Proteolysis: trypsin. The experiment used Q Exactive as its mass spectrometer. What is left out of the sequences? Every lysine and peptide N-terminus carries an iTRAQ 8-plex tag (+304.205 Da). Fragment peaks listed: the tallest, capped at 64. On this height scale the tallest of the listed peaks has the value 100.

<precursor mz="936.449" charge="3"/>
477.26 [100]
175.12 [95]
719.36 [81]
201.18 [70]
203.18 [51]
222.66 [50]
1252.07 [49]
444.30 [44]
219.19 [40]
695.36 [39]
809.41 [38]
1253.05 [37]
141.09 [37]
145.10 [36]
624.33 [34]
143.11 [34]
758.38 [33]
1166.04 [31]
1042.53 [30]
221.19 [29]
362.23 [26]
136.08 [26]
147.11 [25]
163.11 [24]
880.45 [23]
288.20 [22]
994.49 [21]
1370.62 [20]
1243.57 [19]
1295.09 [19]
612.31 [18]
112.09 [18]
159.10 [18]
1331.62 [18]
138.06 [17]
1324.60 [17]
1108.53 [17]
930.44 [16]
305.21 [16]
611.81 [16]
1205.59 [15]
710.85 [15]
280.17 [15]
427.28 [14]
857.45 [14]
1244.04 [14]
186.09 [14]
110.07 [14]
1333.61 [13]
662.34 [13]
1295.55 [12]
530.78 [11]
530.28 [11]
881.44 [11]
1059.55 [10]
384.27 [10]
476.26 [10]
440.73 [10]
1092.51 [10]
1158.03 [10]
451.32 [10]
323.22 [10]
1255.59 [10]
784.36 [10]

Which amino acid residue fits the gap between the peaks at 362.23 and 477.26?
The separation is 115.03, consistent with aspartate (D) at residue mass 115.03.

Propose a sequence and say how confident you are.
GDFANANNFDNTYGQVSEDLRR, confident

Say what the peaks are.
mz,ion
112.09,Imm-R-NH3
136.08,Imm-Y
175.12,y1
186.09,int AN
222.66,y3++
280.17,y4++
305.21,tag ion
362.23,b1
427.28,y3-NH3
444.30,y3
477.26,b2
530.28,y9++
530.78,y9++ 13C
611.81,y10++
624.33,b3
662.34,y11++
695.36,b4
710.85,y12-NH3++
719.36,y12++
758.38,y6-NH3
809.41,b5
857.45,y7-NH3
880.45,b6
930.44,precursor-H2O+++
994.49,b7
1042.53,y9-NH3
1059.55,y9
1092.51,y19++
1108.53,b8
1166.04,y20++
1205.59,y10-NH3
1255.59,b9
1370.62,b10

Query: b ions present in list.
b1, b2, b3, b4, b5, b6, b7, b8, b9 and b10.

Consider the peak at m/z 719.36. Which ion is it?
That's y12++ at m/z 719.36, in other words the last 12 residues (NTYGQVSEDLRR), charge 2+.